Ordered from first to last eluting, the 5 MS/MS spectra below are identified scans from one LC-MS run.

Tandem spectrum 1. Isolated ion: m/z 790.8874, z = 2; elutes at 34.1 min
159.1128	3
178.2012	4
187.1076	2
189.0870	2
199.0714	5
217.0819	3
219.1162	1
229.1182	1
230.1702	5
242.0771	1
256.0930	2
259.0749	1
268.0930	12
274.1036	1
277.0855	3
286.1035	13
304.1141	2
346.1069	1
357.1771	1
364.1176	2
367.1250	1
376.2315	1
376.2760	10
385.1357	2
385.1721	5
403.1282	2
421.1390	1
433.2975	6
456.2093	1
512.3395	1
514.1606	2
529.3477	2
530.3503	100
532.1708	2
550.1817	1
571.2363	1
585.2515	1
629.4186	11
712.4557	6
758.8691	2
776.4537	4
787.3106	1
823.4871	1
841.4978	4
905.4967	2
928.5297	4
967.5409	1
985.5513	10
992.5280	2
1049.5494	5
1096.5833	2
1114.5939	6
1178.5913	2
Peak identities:
* 376.2760 = y1
* 433.2975 = y2
* 530.3503 = y3
* 629.4186 = y4
* 776.4537 = y5
* 905.4967 = y6
* 992.5280 = y7
* 1049.5494 = y8
* 1178.5913 = y9
* 217.0819 = b2
* 304.1141 = b3
* 512.3395 = y3-H2O
* 712.4557 = y5-CH4SO
* 841.4978 = y6-CH4SO
* 928.5297 = y7-CH4SO
* 985.5513 = y8-CH4SO
* 1114.5939 = y9-CH4SO
* 199.0714 = b2-H2O
* 286.1035 = b3-H2O
* 385.1721 = b4-H2O
* 571.2363 = b6-H2O
* 787.3106 = b8-H2O
* 189.0870 = a2
* 159.1128 = internal SV-CO
* 187.1076 = internal SV
* 229.1182 = internal VE
* 256.0930 = internal EGS-H2O
* 259.0749 = internal EM[Oxidation]-H2O
* 274.1036 = internal EGS
* 277.0855 = internal EM[Oxidation]
* 346.1069 = internal SEM[Oxidation]-H2O
* 364.1176 = internal SEM[Oxidation]
* 421.1390 = internal GSEM[Oxidation]
* 230.1702 = whole tag
Call: DTSVEGSEM[Oxidation]VPGK[TMT6plex] (prob. 99%)
Modified residues: oxidation on M9 and a TMT 6/10/11-plex tag on K13 | Calculated mass: 1579.7602 Da | Intensity explained: 85% | Bond coverage: 11 of 12 | Protein: Regulator of chromosome condensation (Rcc1, Q8VE37) | Position in protein: 102-114

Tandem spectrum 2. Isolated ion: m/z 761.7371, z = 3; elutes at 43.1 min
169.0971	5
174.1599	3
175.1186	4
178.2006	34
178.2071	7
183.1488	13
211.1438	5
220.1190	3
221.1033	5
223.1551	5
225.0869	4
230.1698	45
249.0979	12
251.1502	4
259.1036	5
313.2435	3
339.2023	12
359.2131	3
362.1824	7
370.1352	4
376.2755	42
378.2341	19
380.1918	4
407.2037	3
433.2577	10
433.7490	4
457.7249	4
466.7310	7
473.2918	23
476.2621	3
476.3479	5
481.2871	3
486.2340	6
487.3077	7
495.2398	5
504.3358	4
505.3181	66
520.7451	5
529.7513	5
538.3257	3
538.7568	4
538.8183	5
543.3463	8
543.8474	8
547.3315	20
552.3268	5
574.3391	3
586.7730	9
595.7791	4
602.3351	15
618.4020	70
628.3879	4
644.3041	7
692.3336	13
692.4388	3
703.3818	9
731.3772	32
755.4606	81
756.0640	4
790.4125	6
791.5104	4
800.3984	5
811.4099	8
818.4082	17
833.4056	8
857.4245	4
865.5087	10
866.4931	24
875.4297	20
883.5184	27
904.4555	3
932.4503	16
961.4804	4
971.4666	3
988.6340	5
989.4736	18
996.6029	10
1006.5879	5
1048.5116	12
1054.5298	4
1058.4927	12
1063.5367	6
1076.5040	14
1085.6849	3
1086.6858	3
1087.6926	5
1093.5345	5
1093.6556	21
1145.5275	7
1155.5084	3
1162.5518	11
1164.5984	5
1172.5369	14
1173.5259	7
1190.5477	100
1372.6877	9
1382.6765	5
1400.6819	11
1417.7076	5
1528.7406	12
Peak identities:
* 376.2755 = y1
* 505.3181 = y2
* 618.4020 = y3
* 755.4606 = y4
* 378.2341 = y4^2
* 883.5184 = y5
* 996.6029 = y6
* 1093.6556 = y7
* 547.3315 = y7^2
* 473.2918 = b2
* 602.3351 = b3
* 731.3772 = b4
* 818.4082 = b5
* 875.4297 = b6
* 932.4503 = b7
* 466.7310 = b7^2
* 989.4736 = b8
* 495.2398 = b8^2
* 1076.5040 = b9
* 538.7568 = b9^2
* 1190.5477 = b10
* 595.7791 = b10^2
* 644.3041 = b11^2
* 1400.6819 = b12
* 1528.7406 = b13
* 833.4056 = b14^2
* 487.3077 = y2-H2O
* 865.5087 = y5-H2O
* 866.4931 = y5-NH3
* 433.2577 = y5-H2O^2
* 433.7490 = y5-NH3^2
* 538.3257 = y7-H2O^2
* 538.8183 = y7-NH3^2
* 800.3984 = b5-H2O
* 857.4245 = b6-H2O
* 457.7249 = b7-H2O^2
* 971.4666 = b8-H2O
* 486.2340 = b8-H2O^2
* 1058.4927 = b9-H2O
* 529.7513 = b9-H2O^2
* 1172.5369 = b10-H2O
* 1173.5259 = b10-NH3
* 586.7730 = b10-H2O^2
* 1382.6765 = b12-H2O
* 692.3336 = b12-NH3^2
* 574.3391 = a3
* 703.3818 = a4
* 790.4125 = a5
* 904.4555 = a7
* 961.4804 = a8
* 1048.5116 = a9
* 1162.5518 = a10
* 1372.6877 = a12
* 756.0640 = precursor-NH3^3
* 183.1488 = internal PL-CO
* 211.1438 = internal PL
* 223.1551 = internal HL-CO
* 251.1502 = internal HL
* 259.1036 = internal GSN
* 339.2023 = internal PLQ
* 362.1824 = internal HLE-H2O
* 380.1918 = internal HLE
* 476.2621 = internal PLQH
* 230.1698 = whole tag
Call: [TMT6plex]-KDEESGGGSNPLQHLEK[TMT6plex] (prob. 95%)
Modified residues: a TMT 6/10/11-plex tag on the N-terminus and a TMT 6/10/11-plex tag on K17 | Calculated mass: 2282.1908 Da | Intensity explained: 83% | Bond coverage: 15 of 16 | Protein: Coatomer subunit gamma-1 (Copg1, Q9QZE5) | Position in protein: 8-24

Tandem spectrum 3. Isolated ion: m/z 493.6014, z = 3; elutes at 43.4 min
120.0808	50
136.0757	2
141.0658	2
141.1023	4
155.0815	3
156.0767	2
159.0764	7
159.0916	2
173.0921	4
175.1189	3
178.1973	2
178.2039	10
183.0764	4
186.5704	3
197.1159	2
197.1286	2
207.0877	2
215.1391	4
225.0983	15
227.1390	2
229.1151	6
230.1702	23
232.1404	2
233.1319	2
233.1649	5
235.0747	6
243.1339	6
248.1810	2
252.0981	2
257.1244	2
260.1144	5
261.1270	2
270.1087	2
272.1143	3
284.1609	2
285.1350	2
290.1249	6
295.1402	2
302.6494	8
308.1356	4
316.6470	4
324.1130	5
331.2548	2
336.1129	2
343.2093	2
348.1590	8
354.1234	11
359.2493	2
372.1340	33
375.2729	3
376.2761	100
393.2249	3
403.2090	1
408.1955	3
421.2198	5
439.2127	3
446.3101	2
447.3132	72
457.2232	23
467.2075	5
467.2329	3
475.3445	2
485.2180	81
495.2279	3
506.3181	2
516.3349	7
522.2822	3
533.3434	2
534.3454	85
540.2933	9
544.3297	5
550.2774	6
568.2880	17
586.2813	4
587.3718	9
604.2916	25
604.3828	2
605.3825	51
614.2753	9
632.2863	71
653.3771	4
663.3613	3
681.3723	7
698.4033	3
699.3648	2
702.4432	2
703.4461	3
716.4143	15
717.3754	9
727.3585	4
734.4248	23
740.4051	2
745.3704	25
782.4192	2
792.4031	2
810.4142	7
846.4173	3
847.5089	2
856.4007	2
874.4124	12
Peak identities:
* 376.2761 = y1
* 447.3132 = y2
* 534.3454 = y3
* 605.3825 = y4
* 734.4248 = y5
* 847.5089 = y6
* 225.0983 = b2
* 372.1340 = b3
* 186.5704 = b3^2
* 485.2180 = b4
* 632.2863 = b5
* 316.6470 = b5^2
* 745.3704 = b6
* 874.4124 = b7
* 359.2493 = y1-NH3
* 516.3349 = y3-H2O
* 587.3718 = y4-H2O
* 716.4143 = y5-H2O
* 207.0877 = b2-H2O
* 308.1356 = b3-CH4SO
* 354.1234 = b3-H2O
* 421.2198 = b4-CH4SO
* 467.2075 = b4-H2O
* 568.2880 = b5-CH4SO
* 614.2753 = b5-H2O
* 681.3723 = b6-CH4SO
* 727.3585 = b6-H2O
* 810.4142 = b7-CH4SO
* 856.4007 = b7-H2O
* 457.2232 = a4
* 604.2916 = a5
* 717.3754 = a6
* 846.4173 = a7
* 141.0658 = internal AS-H2O
* 159.0764 = internal AS
* 215.1391 = internal IE-CO
* 233.1319 = internal M[Oxidation]L-CO
* 235.0747 = internal SM[Oxidation]
* 243.1339 = internal IE
* 261.1270 = internal M[Oxidation]L
* 348.1590 = internal SM[Oxidation]L
* 408.1955 = internal M[Oxidation]LF
* 495.2279 = internal SM[Oxidation]LF
* 120.0808 = Imm-F
* 230.1702 = whole tag
Call: HSM[Oxidation]LFIEASAK[TMT6plex] (prob. 99%)
Modified residues: oxidation on M3 and a TMT 6/10/11-plex tag on K11 | Calculated mass: 1477.7802 Da | Intensity explained: 83% | Bond coverage: 9 of 10 | Protein: Ras-related protein Rab-18 (Rab18, P35293) | Position in protein: 143-153

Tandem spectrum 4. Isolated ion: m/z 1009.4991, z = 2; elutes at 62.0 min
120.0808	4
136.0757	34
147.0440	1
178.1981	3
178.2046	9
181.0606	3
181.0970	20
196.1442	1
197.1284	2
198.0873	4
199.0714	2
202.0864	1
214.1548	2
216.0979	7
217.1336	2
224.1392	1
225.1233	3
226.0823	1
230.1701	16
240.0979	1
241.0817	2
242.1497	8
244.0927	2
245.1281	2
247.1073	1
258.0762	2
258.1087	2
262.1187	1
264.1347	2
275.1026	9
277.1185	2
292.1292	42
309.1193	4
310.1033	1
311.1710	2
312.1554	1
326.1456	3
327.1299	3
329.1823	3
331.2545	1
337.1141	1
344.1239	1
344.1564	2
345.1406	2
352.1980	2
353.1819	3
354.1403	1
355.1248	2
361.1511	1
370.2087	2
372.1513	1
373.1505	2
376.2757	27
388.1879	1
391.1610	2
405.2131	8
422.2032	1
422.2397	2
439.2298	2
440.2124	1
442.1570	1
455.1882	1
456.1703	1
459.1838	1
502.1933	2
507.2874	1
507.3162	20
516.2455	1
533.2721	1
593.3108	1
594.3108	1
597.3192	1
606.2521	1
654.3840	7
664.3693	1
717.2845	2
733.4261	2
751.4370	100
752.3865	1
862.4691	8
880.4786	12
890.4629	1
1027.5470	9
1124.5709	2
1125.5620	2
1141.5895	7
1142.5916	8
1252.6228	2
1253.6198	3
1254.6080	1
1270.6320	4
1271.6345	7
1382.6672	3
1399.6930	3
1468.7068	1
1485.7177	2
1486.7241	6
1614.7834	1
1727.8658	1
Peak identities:
* 376.2757 = y1
* 507.3162 = y2
* 654.3840 = y3
* 751.4370 = y4
* 880.4786 = y5
* 1027.5470 = y6
* 1141.5895 = y7
* 1270.6320 = y8
* 1485.7177 = y10
* 292.1292 = b2
* 405.2131 = b3
* 533.2721 = b4
* 733.4261 = y4-H2O
* 862.4691 = y5-H2O
* 1124.5709 = y7-NH3
* 1252.6228 = y8-H2O
* 1468.7068 = y10-NH3
* 275.1026 = b2-NH3
* 388.1879 = b3-NH3
* 516.2455 = b4-NH3
* 264.1347 = a2
* 198.0873 = internal QS-H2O
* 214.1548 = internal QL-CO
* 216.0979 = internal QS
* 217.1336 = internal PF-CO
* 226.0823 = internal EN-H2O
* 240.0979 = internal QE-H2O
* 242.1497 = internal QL
* 244.0927 = internal EN
* 245.1281 = internal PF
* 258.1087 = internal QE
* 262.1187 = internal NF
* 277.1185 = internal FE
* 311.1710 = internal LQS-H2O
* 326.1456 = internal QSQ-H2O
* 327.1299 = internal SQE-H2O
* 329.1823 = internal LQS
* 344.1564 = internal QSQ
* 345.1406 = internal SQE
* 354.1403 = internal QEN-H2O
* 370.2087 = internal QLQ
* 372.1513 = internal QEN
* 373.1505 = internal ENF-H2O
* 391.1610 = internal ENF
* 459.1838 = internal SQEN
* 120.0808 = Imm-F
* 136.0757 = Imm-Y
* 230.1701 = whole tag
* 1142.5916 = y7 isotope
* 1253.6198 = y8-H2O isotope
Call: YQLQSQENFEPFMK[TMT6plex] (prob. 99%)
Modified residues: a TMT 6/10/11-plex tag on K14 | Calculated mass: 2016.9818 Da | Intensity explained: 77% | Bond coverage: 11 of 13 | Protein: Fatty acid-binding protein, liver (Fabp1, P12710) | Position in protein: 7-20

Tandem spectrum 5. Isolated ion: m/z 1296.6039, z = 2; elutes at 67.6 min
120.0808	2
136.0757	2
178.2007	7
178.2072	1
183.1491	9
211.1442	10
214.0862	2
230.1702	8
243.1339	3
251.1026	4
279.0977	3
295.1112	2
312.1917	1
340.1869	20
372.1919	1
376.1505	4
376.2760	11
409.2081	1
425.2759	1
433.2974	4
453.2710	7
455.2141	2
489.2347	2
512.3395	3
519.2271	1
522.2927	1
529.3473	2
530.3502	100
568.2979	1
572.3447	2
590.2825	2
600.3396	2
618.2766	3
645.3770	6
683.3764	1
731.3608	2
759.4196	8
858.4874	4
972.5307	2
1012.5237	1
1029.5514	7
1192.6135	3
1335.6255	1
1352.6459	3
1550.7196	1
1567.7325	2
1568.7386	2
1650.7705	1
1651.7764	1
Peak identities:
* 376.2760 = y1
* 433.2974 = y2
* 530.3502 = y3
* 645.3770 = y4
* 759.4196 = y5
* 858.4874 = y6
* 972.5307 = y7
* 1029.5514 = y8
* 1192.6135 = y9
* 1352.6459 = y10
* 1567.7325 = y12
* 279.0977 = b2
* 376.1505 = b3
* 489.2347 = b4
* 618.2766 = b5
* 731.3608 = b6
* 512.3395 = y3-H2O
* 1012.5237 = y8-NH3
* 1335.6255 = y10-NH3
* 1550.7196 = y12-NH3
* 1650.7705 = y13-CH4SO
* 251.1026 = a2
* 590.2825 = a5
* 183.1491 = internal PL-CO
* 211.1442 = internal PL
* 243.1339 = internal LE
* 295.1112 = internal FM[Oxidation]
* 340.1869 = internal PLE
* 453.2710 = internal PLEL
* 600.3396 = internal PLELF
* 120.0808 = Imm-F
* 136.0757 = Imm-Y
* 230.1702 = whole tag
* 1568.7386 = y12 isotope
* 1651.7764 = y13-CH4SO isotope
Call: DYPLELFM[Oxidation]SQC[Carbamidomethyl]YGNVNDPGK[TMT6plex] (prob. 99%)
Modified residues: oxidation on M8, carbamidomethylation on C11 and a TMT 6/10/11-plex tag on K20 | Calculated mass: 2591.1875 Da | Intensity explained: 90% | Bond coverage: 16 of 19 | Protein: 2-oxoisovalerate dehydrogenase subunit alpha, mitochondrial (Bckdha, P50136) | Position in protein: 165-184

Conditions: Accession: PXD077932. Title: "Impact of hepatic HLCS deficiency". The sample was taken from Mus musculus. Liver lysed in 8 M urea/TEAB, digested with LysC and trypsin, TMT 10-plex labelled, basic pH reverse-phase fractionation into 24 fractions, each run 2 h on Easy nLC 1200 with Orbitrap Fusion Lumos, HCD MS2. Experimental condition: run type: fraction series; material: liver; genotype: Hlcs floxed; time: 24 h fasted; tmt mix: eGFP-injected control and iCre-injected Hlcs liver knockout; fraction: 16. Digestion enzyme: trypsin. Measured on Orbitrap Fusion Lumos (HCD).